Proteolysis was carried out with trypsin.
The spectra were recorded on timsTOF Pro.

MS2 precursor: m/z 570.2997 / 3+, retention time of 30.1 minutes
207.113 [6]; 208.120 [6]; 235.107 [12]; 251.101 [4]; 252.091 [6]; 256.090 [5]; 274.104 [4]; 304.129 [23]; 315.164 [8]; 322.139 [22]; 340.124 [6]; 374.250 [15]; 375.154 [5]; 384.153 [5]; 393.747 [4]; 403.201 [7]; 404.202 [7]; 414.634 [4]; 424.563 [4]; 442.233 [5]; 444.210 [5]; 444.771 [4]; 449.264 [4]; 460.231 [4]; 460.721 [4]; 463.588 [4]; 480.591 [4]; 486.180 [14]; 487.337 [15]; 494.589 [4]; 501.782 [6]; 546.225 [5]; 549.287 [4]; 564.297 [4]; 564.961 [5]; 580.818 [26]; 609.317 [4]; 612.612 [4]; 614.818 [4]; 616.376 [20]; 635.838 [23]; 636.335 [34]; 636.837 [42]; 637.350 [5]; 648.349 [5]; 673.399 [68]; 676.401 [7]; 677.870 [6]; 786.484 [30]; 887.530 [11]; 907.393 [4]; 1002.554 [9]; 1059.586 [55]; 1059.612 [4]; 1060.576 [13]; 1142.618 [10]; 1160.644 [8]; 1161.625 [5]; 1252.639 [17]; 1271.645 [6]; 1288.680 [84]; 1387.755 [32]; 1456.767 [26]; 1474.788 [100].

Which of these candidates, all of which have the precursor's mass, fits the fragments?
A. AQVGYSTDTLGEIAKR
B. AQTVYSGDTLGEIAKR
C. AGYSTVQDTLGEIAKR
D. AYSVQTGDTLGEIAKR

Candidate D: AYSVQTGDTLGEIAKR. For the b and y ions, the match counts are 9 for A, 10 for B, 9 for C and 16 for D.

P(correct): 0.99
Ion assignments:
207.113 → a2
235.107 → b2
251.101 → internal YS
274.104 → internal TGD
304.129 → b3-H2O
315.164 → internal SVQ
322.139 → b3
374.250 → y3
375.154 → internal TGDT
393.747 → y7^2
403.201 → b4-H2O
487.337 → y4
501.782 → y9^2
564.297 → parent-H2O^3
580.818 → y11^2
616.376 → y5
635.838 → y12-H2O^2
636.335 → y12-NH3^2
636.837 → y12-NH3^2+i
673.399 → y6
786.484 → y7
887.530 → y8
1002.554 → y9
1059.586 → y10
1142.618 → y11-H2O
1271.645 → y12-NH3
1288.680 → y12
1387.755 → y13
1456.767 → y14-H2O
1474.788 → y14